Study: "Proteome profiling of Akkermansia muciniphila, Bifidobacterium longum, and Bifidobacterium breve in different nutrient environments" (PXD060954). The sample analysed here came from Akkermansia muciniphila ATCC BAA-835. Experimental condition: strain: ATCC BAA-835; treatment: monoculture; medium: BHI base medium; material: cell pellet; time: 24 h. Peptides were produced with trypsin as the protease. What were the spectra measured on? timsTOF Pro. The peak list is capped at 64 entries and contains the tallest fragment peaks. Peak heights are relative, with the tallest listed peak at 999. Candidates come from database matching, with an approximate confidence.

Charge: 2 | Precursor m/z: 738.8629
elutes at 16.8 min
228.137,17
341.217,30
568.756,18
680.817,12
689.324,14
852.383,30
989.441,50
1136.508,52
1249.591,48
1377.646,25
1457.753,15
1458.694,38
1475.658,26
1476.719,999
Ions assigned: 341.22: b3; 568.76: y9 2+; 680.82: y11-NH3 2+; 689.32: y11 2+; 852.38: y7; 989.44: y8; 1136.51: y9; 1249.59: y10; 1377.65: y11; 1476.72: parent
Peptide: VQIFHDGNEVYR
Assignment confidence: 0.90
Calculated mass: 1475.7157 Da | Intensity explained: 93% | Bonds covered: 5 of 11 | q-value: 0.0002 | From protein: Uncharacterized protein (Amuc_0283, B2UMR9) | Protein's organism: Akkermansia muciniphila | Observed mass: 1475.711 Da | Specificity: one end was not made by the enzyme | Stretches of unproven order: D6-R12